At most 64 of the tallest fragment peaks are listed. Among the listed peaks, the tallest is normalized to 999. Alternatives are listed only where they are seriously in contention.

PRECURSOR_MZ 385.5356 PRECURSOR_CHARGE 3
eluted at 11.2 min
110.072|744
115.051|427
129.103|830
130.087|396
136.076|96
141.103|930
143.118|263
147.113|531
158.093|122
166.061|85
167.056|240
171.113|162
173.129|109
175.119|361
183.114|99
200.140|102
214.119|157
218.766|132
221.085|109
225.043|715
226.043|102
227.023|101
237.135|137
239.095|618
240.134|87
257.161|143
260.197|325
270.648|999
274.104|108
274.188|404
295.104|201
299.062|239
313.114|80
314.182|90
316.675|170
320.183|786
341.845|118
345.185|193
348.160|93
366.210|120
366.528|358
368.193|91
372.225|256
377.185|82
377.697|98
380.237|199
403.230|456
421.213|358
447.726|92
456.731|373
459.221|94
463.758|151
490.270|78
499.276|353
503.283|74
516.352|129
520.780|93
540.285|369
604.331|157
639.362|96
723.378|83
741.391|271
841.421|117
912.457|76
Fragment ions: H immonium = 110.072, y1-NH3 = 158.093, y1 = 175.119, y2-NH3 = 257.161, y4^2 = 270.648, internal ASD = 274.104, y2 = 274.188, b2 = 314.182, y5^2 = 320.183, y6^2 = 377.697, y3 = 403.230, y7^2 = 421.213, y8-H2O^2 = 447.726, y8^2 = 456.731, y4 = 540.285, y5 = 639.362, y7 = 841.421, y8 = 912.457
Match: K(gg)ASDVHEVR (0.99)
Mods: a diglycine remnant of ubiquitin on K1 | Elemental formula: C47H79N17O17 | Calculated mass: 1153.5840 Da | Bonds covered: 8 of 8 | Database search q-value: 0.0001 | Protein: Pyruvate kinase PKM (PKM, P14618) | Protein positions: 247-255 | Organism: Homo sapiens

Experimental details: Source organism: Homo sapiens. Sample conditions: strain: U2OS; material: cells; treatment: MG132 (proteasome inhibitor); dose: 10 µM; time: 4 h; medium: DMEM with 10% fetal bovine serum; extract: diGly (K-ε-GG) antibody enrichment; fraction: pool P1. Proteolysis: trypsin. Spectra were acquired by HCD fragmentation; the instrument was Q Exactive.